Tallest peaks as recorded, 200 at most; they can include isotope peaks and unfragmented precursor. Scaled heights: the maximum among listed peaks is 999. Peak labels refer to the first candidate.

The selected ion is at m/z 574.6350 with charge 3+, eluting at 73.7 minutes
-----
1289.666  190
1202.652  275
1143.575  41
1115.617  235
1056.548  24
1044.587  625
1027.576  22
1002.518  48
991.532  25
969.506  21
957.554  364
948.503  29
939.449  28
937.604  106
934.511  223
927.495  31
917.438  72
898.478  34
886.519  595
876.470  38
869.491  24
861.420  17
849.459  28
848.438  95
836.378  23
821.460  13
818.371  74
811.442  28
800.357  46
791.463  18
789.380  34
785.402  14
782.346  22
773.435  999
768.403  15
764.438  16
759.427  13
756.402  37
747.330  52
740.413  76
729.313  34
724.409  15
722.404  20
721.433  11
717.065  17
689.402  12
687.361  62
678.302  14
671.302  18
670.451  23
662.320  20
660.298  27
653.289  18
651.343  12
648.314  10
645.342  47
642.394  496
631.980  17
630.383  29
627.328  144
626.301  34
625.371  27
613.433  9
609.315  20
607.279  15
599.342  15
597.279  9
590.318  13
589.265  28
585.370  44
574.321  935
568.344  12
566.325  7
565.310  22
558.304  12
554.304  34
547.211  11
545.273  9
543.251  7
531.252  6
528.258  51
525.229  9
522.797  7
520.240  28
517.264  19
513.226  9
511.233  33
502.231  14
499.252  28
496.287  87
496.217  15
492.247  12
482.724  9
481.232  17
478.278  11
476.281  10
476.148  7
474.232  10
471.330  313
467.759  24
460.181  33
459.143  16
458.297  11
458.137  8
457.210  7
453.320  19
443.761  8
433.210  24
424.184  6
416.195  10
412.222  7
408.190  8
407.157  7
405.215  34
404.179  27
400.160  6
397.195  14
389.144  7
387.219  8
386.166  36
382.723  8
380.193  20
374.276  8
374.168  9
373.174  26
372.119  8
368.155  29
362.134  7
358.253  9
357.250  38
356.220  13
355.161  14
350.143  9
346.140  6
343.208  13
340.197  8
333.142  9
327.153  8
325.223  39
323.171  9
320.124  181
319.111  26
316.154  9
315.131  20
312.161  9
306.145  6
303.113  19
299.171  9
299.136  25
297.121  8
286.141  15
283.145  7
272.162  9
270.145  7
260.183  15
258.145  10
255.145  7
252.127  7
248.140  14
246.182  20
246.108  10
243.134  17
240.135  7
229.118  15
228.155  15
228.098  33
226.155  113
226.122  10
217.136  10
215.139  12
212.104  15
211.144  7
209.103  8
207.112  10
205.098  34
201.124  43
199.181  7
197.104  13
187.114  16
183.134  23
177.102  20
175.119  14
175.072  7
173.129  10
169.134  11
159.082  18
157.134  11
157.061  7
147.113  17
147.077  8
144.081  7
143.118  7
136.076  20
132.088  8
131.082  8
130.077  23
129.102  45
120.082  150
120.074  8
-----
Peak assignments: 147.11: y1, 246.18: y2, 374.28: y3, 471.33: y4, 585.37: y5, 642.39: y6, 773.44: y7, 387.22: y7++, 886.52: y8, 443.76: y8++, 957.55: y9, 1044.59: y10, 522.80: y10++, 1115.62: y11, 1202.65: y12, 645.34: y13++, 205.10: b2, 320.12: b3, 433.21: b4, 520.24: b5, 836.38: b9, 129.10: y1-H2O, 357.25: y3-NH3, 453.32: y4-H2O, 568.34: y5-NH3, 625.37: y6-NH3, 756.40: y7-NH3, 869.49: y8-NH3, 502.23: b5-H2O, 589.27: b6-H2O, 660.30: b7-H2O, 747.33: b8-H2O, 818.37: b9-H2O, 177.10: a2, 405.22: a4, 492.25: a5, 147.08: int. SS-CO, 157.06: int. SS-H2O, 173.13: int. LS-CO, 175.07: int. SS, 201.12: int. LS, 212.10: int. NP, 226.16: int. PK, 228.10: int. SSA-H2O, 229.12: int. DL, 246.11: int. SSA, 272.16: int. SAI, 286.14: int. GDL, 303.11: int. MGN, 325.22: int. PKV, 333.14: int. SSAS, 340.20: int. NPK, 373.17: int. GDLS, 416.20: int. IMGN, 120.08: imm F, 358.25: y3-NH3 iso1
Proposed peptide: FGDLSSASAIMGNPKVK
Est. probability: 0.99
Calculated mass: 1720.8818 Da
Bond coverage: 15 of 16
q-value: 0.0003
Neutral mass: 1720.883 Da
Peptide ends: one end was not made by the enzyme

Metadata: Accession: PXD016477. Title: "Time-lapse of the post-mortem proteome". Origin (species): Mus musculus. Protein digestion was performed with trypsin. Acquisition was done on Q Exactive.